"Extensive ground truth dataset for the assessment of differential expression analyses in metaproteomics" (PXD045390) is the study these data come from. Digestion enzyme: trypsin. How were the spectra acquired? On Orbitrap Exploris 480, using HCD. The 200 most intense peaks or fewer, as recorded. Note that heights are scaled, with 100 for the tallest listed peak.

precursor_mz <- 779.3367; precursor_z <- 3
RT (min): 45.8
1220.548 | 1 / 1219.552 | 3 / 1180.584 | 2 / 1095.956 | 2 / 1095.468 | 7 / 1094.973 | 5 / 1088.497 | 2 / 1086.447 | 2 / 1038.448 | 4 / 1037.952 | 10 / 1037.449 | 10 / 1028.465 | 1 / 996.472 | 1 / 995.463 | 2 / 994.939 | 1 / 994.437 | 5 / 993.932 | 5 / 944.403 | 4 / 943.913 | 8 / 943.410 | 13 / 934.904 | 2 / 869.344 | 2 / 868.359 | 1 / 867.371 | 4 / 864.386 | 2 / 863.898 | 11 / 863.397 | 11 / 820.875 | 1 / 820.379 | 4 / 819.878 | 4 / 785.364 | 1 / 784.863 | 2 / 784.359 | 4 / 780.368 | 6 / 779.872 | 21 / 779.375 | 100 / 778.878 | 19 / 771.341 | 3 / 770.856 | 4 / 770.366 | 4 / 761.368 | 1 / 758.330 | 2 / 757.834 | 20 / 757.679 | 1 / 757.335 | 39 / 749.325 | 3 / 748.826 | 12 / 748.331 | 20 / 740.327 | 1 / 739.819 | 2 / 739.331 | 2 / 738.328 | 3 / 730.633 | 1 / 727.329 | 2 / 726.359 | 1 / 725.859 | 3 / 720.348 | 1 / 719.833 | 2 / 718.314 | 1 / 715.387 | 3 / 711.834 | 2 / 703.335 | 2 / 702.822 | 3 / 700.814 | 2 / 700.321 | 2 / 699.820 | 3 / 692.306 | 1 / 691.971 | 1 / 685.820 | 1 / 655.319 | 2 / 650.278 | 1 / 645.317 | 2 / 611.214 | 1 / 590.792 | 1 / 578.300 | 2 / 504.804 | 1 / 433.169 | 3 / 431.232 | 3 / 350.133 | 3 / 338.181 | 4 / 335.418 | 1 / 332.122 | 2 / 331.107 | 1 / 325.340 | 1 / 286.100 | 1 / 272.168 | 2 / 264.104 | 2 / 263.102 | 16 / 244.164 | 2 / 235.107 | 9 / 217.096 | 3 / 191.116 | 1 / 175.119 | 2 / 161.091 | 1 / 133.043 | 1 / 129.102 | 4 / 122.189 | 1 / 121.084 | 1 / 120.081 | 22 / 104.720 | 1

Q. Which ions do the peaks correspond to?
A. 120.081 is F immonium, 121.084 is F immonium M+1, 133.043 is C(cam) immonium, 175.119 is y1, 235.107 is a2, 263.102 is b2, 264.104 is b2 M+1, 332.122 is b3-H2O, 350.133 is b3, 431.232 is y5, 433.169 is b4-H2O, 578.300 is y6, 590.792 is y11^2, 611.214 is b5, 655.319 is y12^2, 691.971 is y19^3, 692.306 is y19^3 M+1, 719.833 is y13^2, 738.328 is y7, 739.331 is y7 M+1, 784.359 is y14^2, 784.863 is y14^2 M+1, 785.364 is y14^2 M+2, 819.878 is y15^2, 820.379 is y15^2 M+1, 820.875 is y15^2 M+2, 863.397 is y16^2, 863.898 is y16^2 M+1, 867.371 is y8, 934.904 is y17-NH3^2, 943.410 is y17^2, 943.913 is y17^2 M+1, 993.932 is y18^2, 994.437 is y18^2 M+1, 994.939 is y18^2 M+2, 995.463 is y9, 996.472 is y9 M+1, 1028.465 is y19-H2O^2, 1037.449 is y19^2, 1037.952 is y19^2 M+1, 1038.448 is y19^2 M+2, 1086.447 is y20-NH3^2, 1094.973 is y20^2, 1095.468 is y20^2 M+1, 1180.584 is y11

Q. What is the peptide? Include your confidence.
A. FDSTC[Carbamidomethyl]SAEEEGKKEC[Carbamidomethyl]FGGAAR, very high